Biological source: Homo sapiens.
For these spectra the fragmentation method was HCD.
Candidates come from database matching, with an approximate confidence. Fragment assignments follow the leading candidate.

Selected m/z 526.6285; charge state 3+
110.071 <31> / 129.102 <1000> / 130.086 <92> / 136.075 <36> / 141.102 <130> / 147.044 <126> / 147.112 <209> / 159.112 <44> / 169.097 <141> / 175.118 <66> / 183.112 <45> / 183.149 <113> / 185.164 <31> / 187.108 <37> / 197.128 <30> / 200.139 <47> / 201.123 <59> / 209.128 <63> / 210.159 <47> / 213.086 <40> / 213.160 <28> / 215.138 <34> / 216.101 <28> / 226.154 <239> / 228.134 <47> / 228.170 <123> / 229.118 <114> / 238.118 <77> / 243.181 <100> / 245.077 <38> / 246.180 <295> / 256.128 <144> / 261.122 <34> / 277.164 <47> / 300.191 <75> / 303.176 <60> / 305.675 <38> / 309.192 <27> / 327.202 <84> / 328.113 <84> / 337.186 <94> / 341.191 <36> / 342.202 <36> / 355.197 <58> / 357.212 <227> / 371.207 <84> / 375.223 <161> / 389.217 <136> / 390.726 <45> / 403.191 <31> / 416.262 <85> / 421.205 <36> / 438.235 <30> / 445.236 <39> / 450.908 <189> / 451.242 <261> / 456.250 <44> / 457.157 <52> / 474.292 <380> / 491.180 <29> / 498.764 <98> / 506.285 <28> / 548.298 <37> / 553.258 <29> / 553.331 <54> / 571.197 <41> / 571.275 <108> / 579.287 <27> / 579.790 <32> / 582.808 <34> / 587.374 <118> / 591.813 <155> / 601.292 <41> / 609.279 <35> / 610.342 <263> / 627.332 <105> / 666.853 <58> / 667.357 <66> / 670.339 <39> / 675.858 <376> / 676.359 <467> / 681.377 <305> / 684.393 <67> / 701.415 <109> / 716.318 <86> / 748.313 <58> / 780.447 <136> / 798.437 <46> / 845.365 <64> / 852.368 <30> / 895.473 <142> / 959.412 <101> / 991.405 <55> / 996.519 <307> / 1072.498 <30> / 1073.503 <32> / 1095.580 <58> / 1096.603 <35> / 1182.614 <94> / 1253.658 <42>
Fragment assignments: 175.118 -> y1+; 303.176 -> y2+; 416.262 -> y3+; 277.164 -> y4++; 610.342 -> y5+; 305.675 -> y5++; 681.377 -> y6+; 341.191 -> y6++; 780.447 -> y7+; 390.726 -> y7++; 895.473 -> y8+; 996.519 -> y9+; 498.764 -> y9++; 1095.580 -> y10+; 548.298 -> y10++; 1182.614 -> y11+; 591.813 -> y11++; 1253.658 -> y12+; 627.332 -> y12++; 675.858 -> y13++; 450.908 -> y13+++; 228.170 -> b2+; 798.437 -> b8+; 582.808 -> y11-H2O++; 666.853 -> y13-H2O++; 210.159 -> b2-H2O+; 228.134 -> int VAG; 238.118 -> int PAS-H2O; 256.128 -> int PAS; 355.197 -> int VPAS; 571.275 -> int PASVTD; 110.071 -> imm H; 451.242 -> y13+++ isotope; 667.357 -> y13-H2O++ isotope; 676.359 -> y13++ isotope
Candidate: KVPASVTDVAGHLQR
Confidence: near certain, 99%
Also possible: none found
Modified residues: none | Molecular formula: C68H116N22O21 | Taxon: Homo sapiens | Residues the ladder does not order: K1-V2